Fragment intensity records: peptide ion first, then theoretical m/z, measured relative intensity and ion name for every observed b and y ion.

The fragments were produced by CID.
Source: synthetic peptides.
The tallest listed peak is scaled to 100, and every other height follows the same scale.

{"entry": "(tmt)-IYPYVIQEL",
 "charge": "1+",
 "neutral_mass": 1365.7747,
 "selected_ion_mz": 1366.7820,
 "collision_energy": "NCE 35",
 "data": [[865.502, 100, "b5+"], [1235.687, 84, "b8+"], [978.586, 79, "b6+"], [1106.645, 57, "b7+"], [766.434, 45, "b4+"], [506.318, 37, "b2+"], [1024.535, 30, "y8+"], [861.472, 17, "y7+"], [601.356, 4, "y5+"], [603.370, 4, "b3+"], [764.419, 4, "y6+"]]}

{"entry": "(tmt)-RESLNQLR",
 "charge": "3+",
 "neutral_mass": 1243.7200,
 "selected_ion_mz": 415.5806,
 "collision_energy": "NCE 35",
 "data": [[479.269, 100, "b6++"], [535.811, 55, "b7++"], [530.305, 39, "y4+"], [175.119, 27, "y1+"], [288.203, 13, "y2+"], [258.161, 12, "b2++"], [730.421, 10, "y6+"], [193.639, 9, "b1++"], [301.677, 9, "b3++"], [643.389, 7, "y5+"], [358.219, 6, "b4++"], [386.271, 4, "b1+"], [829.473, 3, "b5+"], [859.463, 3, "y7+"], [957.531, 3, "b6+"], [265.656, 2, "y4++"], [515.314, 2, "b2+"], [322.198, 1, "y5++"], [715.430, 1, "b4+"]]}

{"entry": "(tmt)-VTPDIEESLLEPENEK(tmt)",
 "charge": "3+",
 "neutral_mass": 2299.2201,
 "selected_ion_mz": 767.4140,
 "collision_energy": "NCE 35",
 "data": [[845.457, 100, "y5+"], [974.499, 26, "y6+"], [423.232, 23, "y5++"], [1213.651, 8, "b9+"], [755.450, 7, "b5+"], [1087.583, 7, "y7+"], [1455.778, 7, "b11+"], [376.276, 6, "y1+"], [619.361, 5, "y3+"], [748.404, 5, "y4+"], [1100.567, 5, "b8+"], [487.753, 4, "y6++"], [884.493, 4, "b6+"], [505.318, 3, "y2+"], [544.295, 3, "y7++"], [1013.535, 3, "b7+"], [430.286, 2, "b2+"], [600.837, 2, "y8++"], [1326.735, 2, "b10+"], [642.366, 1, "b4+"], [644.353, 1, "y9++"]]}

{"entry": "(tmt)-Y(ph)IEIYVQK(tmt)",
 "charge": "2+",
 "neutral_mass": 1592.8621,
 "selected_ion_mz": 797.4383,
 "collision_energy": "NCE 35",
 "data": [[766.466, 100, "y4+"], [715.327, 70, "b3+"], [828.411, 62, "b4+"], [991.474, 58, "b5+"], [603.403, 56, "y3+"], [504.334, 54, "y2+"], [1090.542, 51, "b6+"], [879.550, 47, "y5+"], [376.276, 46, "y1+"], [473.200, 40, "b1+"], [1008.593, 32, "y6+"], [1121.677, 32, "y7+"], [1218.601, 32, "b7+"], [586.284, 19, "b2+"], [504.800, 12, "y6++"]]}

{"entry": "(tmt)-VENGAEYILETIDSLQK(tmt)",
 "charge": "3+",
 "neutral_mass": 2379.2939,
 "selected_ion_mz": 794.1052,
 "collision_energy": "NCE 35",
 "data": [[504.334, 100, "y2+"], [819.477, 47, "y5+"], [376.276, 43, "y1+"], [704.450, 43, "y4+"], [617.418, 13, "y3+"], [1105.573, 12, "b8+"], [776.445, 10, "y11++"], [1347.699, 10, "b10+"], [932.561, 7, "y6+"], [829.425, 5, "b6+"], [992.489, 5, "b7+"], [1218.657, 5, "b9+"], [517.308, 3, "y7++"], [572.324, 3, "b3+"], [1033.609, 3, "y7+"], [694.914, 2, "y10++"], [700.383, 2, "b5+"], [1162.652, 2, "y8+"]]}

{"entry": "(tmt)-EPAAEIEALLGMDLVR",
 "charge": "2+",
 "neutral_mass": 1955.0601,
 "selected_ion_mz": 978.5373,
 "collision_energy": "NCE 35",
 "data": [[1597.862, 100, "y15+"], [359.213, 27, "b1+"], [727.382, 23, "b5+"], [969.509, 23, "b7+"], [987.566, 20, "y9+"], [1229.692, 20, "y11+"], [1116.608, 18, "y10+"], [690.360, 17, "y6+"], [1153.630, 17, "b9+"], [1266.714, 16, "b10+"], [1569.803, 16, "b13+"], [840.466, 14, "b6+"], [1040.546, 14, "b8+"], [387.271, 13, "y3+"], [803.444, 13, "y7+"], [1358.735, 12, "y12+"], [916.528, 11, "y8+"], [1429.772, 11, "y13+"], [598.340, 8, "b4+"], [527.303, 7, "b3+"], [1781.956, 6, "b15+"], [799.435, 4, "y15++"], [1500.809, 4, "y14+"], [456.266, 3, "b2+"], [1323.736, 3, "b11+"], [1682.887, 3, "b14+"], [458.768, 2, "y8++"], [502.298, 2, "y4+"], [633.339, 2, "y5+"], [715.390, 2, "y13++"], [1454.776, 2, "b12+"]]}

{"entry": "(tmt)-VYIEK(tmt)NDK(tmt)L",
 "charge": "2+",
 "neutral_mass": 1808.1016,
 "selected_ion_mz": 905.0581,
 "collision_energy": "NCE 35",
 "data": [[1320.756, 100, "b7+"], [489.360, 92, "y2+"], [839.511, 59, "b8++"], [660.882, 51, "b7++"], [1075.688, 20, "y5+"], [734.429, 19, "b4+"], [1480.878, 19, "y8+"], [1205.729, 16, "b6+"], [740.942, 15, "y8++"], [492.302, 14, "b2+"], [1204.730, 14, "y6+"], [538.347, 13, "y5++"], [329.239, 12, "b1+"], [605.386, 12, "b3+"], [718.430, 11, "y4+"], [659.411, 10, "y7++"], [1091.687, 10, "b5+"], [1317.814, 10, "y7+"], [604.387, 7, "y3+"], [603.368, 4, "b6++"], [546.347, 2, "b5++"]]}

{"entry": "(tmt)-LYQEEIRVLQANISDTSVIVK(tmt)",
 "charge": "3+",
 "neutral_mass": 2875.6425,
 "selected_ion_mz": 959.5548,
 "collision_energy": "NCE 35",
 "data": [[1001.544, 100, "b15++"], [993.101, 86, "y16++"], [875.576, 62, "y6+"], [944.031, 61, "b14++"], [1145.118, 61, "b18++"], [1267.705, 55, "y20++"], [1251.194, 54, "b20++"], [843.972, 50, "b12++"], [1077.635, 50, "y8+"], [588.428, 48, "y3+"], [1201.660, 46, "b19++"], [892.461, 45, "b5+"], [1095.584, 39, "b17++"], [376.276, 38, "y1+"], [900.514, 38, "b13++"], [936.559, 34, "y15++"], [1057.623, 34, "y17++"], [990.603, 30, "y7+"], [475.344, 27, "y2+"], [687.497, 27, "y4+"], [1052.068, 27, "b16++"], [1122.144, 25, "y18++"], [786.951, 20, "b11++"], [763.419, 16, "b4+"], [343.254, 14, "b1+"], [774.529, 14, "y5+"], [506.318, 11, "b2+"], [1260.715, 11, "b8+"], [1304.762, 11, "y10+"], [1373.799, 11, "b9+"], [581.327, 9, "b7++"], [1005.545, 9, "b6+"], [1161.646, 9, "b7+"], [1375.799, 9, "y11+"], [630.861, 7, "b8++"], [858.509, 7, "y14++"], [1190.719, 7, "y9+"], [1186.173, 5, "y19++"], [1501.858, 5, "b10+"], [1572.895, 5, "b11+"], [1686.938, 5, "b12+"], [634.376, 4, "b3+"], [688.403, 4, "y11++"], [751.432, 4, "b10++"], [1503.858, 4, "y12+"], [344.252, 2, "y4++"], [652.885, 2, "y10++"], [1716.010, 2, "y14+"]]}

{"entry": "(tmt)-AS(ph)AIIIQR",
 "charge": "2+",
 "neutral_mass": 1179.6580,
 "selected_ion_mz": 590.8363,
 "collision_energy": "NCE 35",
 "data": [[713.467, 100, "y6+"], [529.346, 70, "y4+"], [416.262, 52, "y3+"], [652.327, 47, "b4+"], [765.411, 46, "b5+"], [642.430, 24, "y5+"], [878.495, 24, "b6+"], [440.736, 19, "y7++"], [1006.554, 19, "b7+"], [303.178, 18, "y2+"], [301.207, 16, "b1+"], [468.206, 16, "b2+"], [175.119, 12, "y1+"], [539.243, 10, "b3+"], [880.465, 6, "y7+"]]}

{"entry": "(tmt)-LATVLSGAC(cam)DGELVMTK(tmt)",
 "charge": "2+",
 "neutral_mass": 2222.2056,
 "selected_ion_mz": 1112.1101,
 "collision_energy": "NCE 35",
 "data": [[1006.580, 100, "y7+"], [1217.640, 62, "b10+"], [727.492, 56, "b5+"], [1496.729, 50, "y12+"], [614.407, 45, "b4+"], [1609.813, 42, "y13+"], [1409.697, 40, "y11+"], [608.364, 34, "y3+"], [814.524, 31, "b6+"], [515.339, 30, "b3+"], [942.582, 27, "b8+"], [1281.638, 25, "y9+"], [1615.856, 25, "b14+"], [820.516, 23, "y5+"], [1516.788, 19, "b13+"], [414.291, 17, "b2+"], [707.432, 17, "y4+"], [1352.675, 17, "y10+"], [1403.704, 16, "b12+"], [376.276, 15, "y1+"], [477.323, 15, "y2+"], [871.545, 14, "b7+"], [343.254, 11, "b1+"], [1708.881, 10, "y14+"], [1121.607, 9, "y8+"], [1809.929, 9, "y15+"], [1746.897, 8, "b15+"], [1847.944, 8, "b16+"], [1880.966, 8, "y16+"], [1102.613, 5, "b9+"], [949.559, 4, "y6+"], [1274.661, 3, "b11+"], [905.468, 2, "y15++"]]}

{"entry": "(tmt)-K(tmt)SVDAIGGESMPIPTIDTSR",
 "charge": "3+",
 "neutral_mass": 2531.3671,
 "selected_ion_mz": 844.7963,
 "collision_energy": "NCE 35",
 "data": [[999.547, 100, "y9+"], [767.421, 74, "b11++"], [701.901, 56, "b10++"], [789.410, 49, "y7+"], [444.781, 45, "b4++"], [702.345, 35, "y13++"], [822.917, 32, "y16++"], [872.489, 31, "b13++"], [658.385, 28, "b9++"], [480.300, 17, "b5++"], [536.842, 15, "b6++"], [565.797, 15, "y10++"], [815.947, 11, "b12++"], [1130.587, 11, "y10+"], [1217.620, 11, "y11+"], [593.863, 10, "b8++"], [1085.595, 8, "b17++"], [888.555, 7, "b4+"], [1460.705, 7, "y14+"], [363.199, 6, "y3+"], [1072.677, 6, "b6+"], [1533.835, 6, "b11+"], [692.357, 5, "y6+"], [902.494, 5, "y8+"], [959.593, 5, "b5+"], [395.209, 4, "y7++"], [1403.683, 4, "y13+"], [1644.826, 4, "y16+"], [478.226, 3, "y4+"], [591.310, 3, "y5+"], [773.529, 3, "b3+"], [1179.635, 3, "b19++"], [387.268, 2, "b3++"], [500.277, 2, "y9++"], [587.428, 2, "b1+"], [730.856, 2, "y14++"], [787.398, 2, "y15++"], [971.540, 2, "b15++"], [973.480, 2, "y19++"], [1129.698, 2, "b7+"], [1186.720, 2, "b8+"], [1315.762, 2, "b9+"], [1346.662, 2, "y12+"], [1402.794, 2, "b10+"], [673.835, 1, "y12++"], [674.460, 1, "b2+"], [1028.082, 1, "b16++"]]}

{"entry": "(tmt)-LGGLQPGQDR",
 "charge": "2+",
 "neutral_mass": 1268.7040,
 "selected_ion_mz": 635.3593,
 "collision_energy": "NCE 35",
 "data": [[698.440, 100, "b5+"], [927.464, 52, "y9+"], [572.279, 49, "y5+"], [1095.600, 49, "b9+"], [570.381, 24, "b4+"], [343.254, 18, "b1+"], [870.443, 10, "y8+"], [400.276, 9, "b2+"], [457.297, 9, "b3+"], [700.337, 8, "y6+"], [980.573, 7, "b8+"], [813.421, 6, "y7+"], [852.514, 6, "b7+"], [418.204, 2, "y3+"], [475.226, 2, "y4+"], [290.146, 1, "y2+"], [795.493, 1, "b6+"]]}

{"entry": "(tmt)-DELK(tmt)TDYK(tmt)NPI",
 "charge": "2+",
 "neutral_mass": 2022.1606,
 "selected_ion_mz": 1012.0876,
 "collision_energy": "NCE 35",
 "data": [[898.014, 100, "b9++"], [1160.656, 51, "b6+"], [839.993, 46, "y10++"], [863.519, 41, "y5+"], [840.992, 25, "b8++"], [946.540, 12, "b10++"], [944.582, 8, "b4+"], [1079.593, 7, "y7+"], [775.471, 5, "y9++"], [978.546, 5, "y6+"], [345.197, 3, "b1+"], [474.240, 3, "b2+"], [580.832, 3, "b6++"], [700.456, 3, "y4+"], [718.929, 3, "y8++"], [1323.720, 3, "b7+"], [1678.978, 3, "y10+"], [587.324, 2, "b3+"], [1045.629, 2, "b5+"], [1436.851, 2, "y8+"], [1549.935, 2, "y9+"], [1795.021, 2, "b9+"], [1680.978, 1, "b8+"]]}

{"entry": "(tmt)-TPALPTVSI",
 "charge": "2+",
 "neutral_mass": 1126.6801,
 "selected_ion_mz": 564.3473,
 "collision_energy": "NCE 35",
 "data": [[612.392, 100, "b4+"], [516.303, 87, "y5+"], [499.308, 77, "b3+"], [909.561, 77, "b7+"], [219.134, 38, "y2+"], [810.492, 17, "b6+"], [318.202, 6, "y3+"], [629.387, 6, "y6+"], [331.218, 4, "b1+"], [419.250, 4, "y4+"], [797.477, 4, "y8+"], [996.593, 4, "b8+"], [428.271, 2, "b2+"]]}